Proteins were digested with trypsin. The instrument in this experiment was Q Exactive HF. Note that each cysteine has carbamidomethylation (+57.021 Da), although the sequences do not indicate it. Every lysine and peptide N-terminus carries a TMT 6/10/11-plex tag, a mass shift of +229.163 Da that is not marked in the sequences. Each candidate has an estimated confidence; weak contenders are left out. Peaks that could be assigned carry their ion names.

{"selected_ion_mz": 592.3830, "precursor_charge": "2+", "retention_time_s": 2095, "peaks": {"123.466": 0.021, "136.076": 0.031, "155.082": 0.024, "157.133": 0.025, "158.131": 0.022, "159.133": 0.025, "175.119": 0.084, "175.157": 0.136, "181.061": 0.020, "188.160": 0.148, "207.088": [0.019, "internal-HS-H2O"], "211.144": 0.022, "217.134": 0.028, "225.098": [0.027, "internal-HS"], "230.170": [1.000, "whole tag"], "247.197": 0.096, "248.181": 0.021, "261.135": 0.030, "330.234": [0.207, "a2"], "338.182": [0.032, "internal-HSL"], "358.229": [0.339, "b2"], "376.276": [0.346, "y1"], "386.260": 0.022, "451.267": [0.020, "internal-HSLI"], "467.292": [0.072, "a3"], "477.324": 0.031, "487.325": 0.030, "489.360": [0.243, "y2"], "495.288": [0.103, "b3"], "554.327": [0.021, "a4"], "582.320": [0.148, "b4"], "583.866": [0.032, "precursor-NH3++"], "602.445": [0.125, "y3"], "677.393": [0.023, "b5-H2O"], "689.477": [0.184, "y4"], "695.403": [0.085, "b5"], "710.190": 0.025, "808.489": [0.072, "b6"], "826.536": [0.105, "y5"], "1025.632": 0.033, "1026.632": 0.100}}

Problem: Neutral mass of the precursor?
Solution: First m/z − 1.00728, then × 2: 1182.751 Da.

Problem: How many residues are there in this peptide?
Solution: It has 7 residues.

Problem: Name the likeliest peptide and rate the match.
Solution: AGHSLIK
Assignment confidence: 0.99

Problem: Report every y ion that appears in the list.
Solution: y1, y2, y3, y4 and y5.

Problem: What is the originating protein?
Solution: Unconventional myosin-Ib (Myo1b, P46735), residues 545 to 551.

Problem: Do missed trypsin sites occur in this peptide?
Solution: The peptide contains none.

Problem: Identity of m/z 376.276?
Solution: The peak at m/z 376.276 is the ion y1, which here means the last residue (K), charge 1+.